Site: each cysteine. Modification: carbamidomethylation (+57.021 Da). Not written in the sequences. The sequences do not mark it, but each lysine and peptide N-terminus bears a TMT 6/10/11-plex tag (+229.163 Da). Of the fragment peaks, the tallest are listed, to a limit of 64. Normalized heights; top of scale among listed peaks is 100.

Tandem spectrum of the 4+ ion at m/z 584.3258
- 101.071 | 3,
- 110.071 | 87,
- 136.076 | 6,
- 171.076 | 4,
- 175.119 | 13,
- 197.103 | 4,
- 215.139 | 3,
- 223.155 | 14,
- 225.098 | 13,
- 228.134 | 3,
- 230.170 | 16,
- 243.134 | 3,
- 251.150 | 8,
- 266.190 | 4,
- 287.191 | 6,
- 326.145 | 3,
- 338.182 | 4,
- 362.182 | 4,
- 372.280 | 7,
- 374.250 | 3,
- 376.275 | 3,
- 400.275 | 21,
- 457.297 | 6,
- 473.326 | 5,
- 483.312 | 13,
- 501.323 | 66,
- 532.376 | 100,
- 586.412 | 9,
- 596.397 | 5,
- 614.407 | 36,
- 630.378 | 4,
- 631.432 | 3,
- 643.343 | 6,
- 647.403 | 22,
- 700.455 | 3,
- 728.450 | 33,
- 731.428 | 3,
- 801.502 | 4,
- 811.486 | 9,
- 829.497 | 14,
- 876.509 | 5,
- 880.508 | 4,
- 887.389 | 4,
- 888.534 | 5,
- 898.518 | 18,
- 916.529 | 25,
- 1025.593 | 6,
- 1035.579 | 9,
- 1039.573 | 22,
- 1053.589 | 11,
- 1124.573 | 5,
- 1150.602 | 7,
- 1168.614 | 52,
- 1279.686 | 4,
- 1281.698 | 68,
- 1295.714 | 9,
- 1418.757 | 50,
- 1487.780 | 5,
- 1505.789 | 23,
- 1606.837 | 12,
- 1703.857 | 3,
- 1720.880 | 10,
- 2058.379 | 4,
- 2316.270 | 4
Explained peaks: 101.071 = immonium Q, 110.071 = immonium H, 136.076 = immonium Y, 175.119 = y1, 197.103 = internal SH-28, 215.139 = internal IT, 223.155 = internal HI-28, 225.098 = internal SH, 228.134 = internal IN, 230.170 = intact tag, 243.134 = internal IE, 251.150 = internal HI, 287.191 = b1, 326.145 = internal TSH, 338.182 = internal SHI, 372.280 = a2, 400.275 = b2, 473.326 = a3, 483.312 = b3-18, 501.323 = b3, 532.376 = y2, 586.412 = a4, 596.397 = b4-18, 614.407 = b4, 630.378 = y3-17, 647.403 = y3, 700.455 = a5, 728.450 = b5, 731.428 = y4-17, 801.502 = a6, 811.486 = b6-18, 829.497 = b6, 876.509 = y5, 888.534 = a7, 898.518 = b7-18, 916.529 = b7, 1025.593 = a8, 1035.579 = b8-18, 1039.573 = y6, 1053.589 = b8, 1150.602 = y7-18, 1168.614 = y7, 1281.698 = y8, 1295.714 = b10, 1418.757 = y9, 1487.780 = y10-18, 1505.789 = y10, 1606.837 = y11, 1703.857 = y12-17, 1720.880 = y12
Best match: GITINTSHIEYQTDKR [very high]
Monoisotopic mass: 2333.2745 Da
Intensity explained: 94%
Bond coverage: 14 of 15
Protein: Elongation factor Tu (tuf, P64028)
Taxon: Staphylococcus aureus

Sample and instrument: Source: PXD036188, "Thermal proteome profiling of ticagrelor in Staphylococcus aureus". Organism of origin: Staphylococcus aureus. Conditions of this sample: tmt mix: ticagrelor doses and temperatures (2D thermal proteome profiling). The peptides result from digestion with trypsin. The mass spectrometer used for acquisition was Q Exactive.